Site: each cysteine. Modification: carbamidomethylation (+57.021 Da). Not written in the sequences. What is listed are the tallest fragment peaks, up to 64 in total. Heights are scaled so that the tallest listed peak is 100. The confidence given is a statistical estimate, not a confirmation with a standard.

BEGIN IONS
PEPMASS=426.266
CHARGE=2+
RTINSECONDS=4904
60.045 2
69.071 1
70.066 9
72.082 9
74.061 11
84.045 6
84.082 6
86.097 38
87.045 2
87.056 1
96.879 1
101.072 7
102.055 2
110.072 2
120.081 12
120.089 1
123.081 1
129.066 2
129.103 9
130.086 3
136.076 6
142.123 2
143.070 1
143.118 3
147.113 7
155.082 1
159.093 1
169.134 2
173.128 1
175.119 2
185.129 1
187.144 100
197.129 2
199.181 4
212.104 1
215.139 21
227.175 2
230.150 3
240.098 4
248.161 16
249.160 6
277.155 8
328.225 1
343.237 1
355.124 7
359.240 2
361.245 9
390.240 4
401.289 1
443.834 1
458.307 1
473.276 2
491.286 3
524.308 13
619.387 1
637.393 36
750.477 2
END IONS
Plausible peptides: {"TLLYLTK": "secure"}
PTMs: none | Elemental formula: C41H70N8O11 | Share of listed intensity explained: 78% | Bond coverage: 6 of 6 | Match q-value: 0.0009 | Protein match: Nucleolar pre-ribosomal-associated protein 1 (URB1, P34241) | Location: 1161-1167 | Species: Saccharomyces cerevisiae | Neutral mass: 850.517 Da | Order not fixed by the main ion series: none
Assigned peaks:
  187.144 a(2)
  86.097 Imm-L/I
  637.393 y(5)
  215.139 b(2)
  248.161 y(2)
  524.308 y(4)
  74.061 a(1)
  129.103 y(1)-H2O
  361.245 y(3)
  277.155 LY internal
  147.113 y(1)
  84.082 Imm-K-NH3
  136.076 Imm-Y
  249.160 LY-CO internal
  390.240 LLY internal
  199.181 LL-CO internal
  230.150 y(2)-H2O
  130.086 y(1)-NH3
  491.286 b(4)
  750.477 y(6)
  197.129 b(2)-H2O
  227.175 LL internal
  473.276 b(4)-H2O
  619.387 y(5)-H2O
  328.225 b(3)
  343.237 y(3)-H2O

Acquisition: The sample was sourced from Saccharomyces cerevisiae. Sample details: treatment: anti-FLAG pull-down (bait Xrn1-FLAG); extract: SDS-PAGE in-gel tryptic digest. Proteolysis: trypsin. Tandem mass spectra were obtained on Q Exactive by means of HCD fragmentation.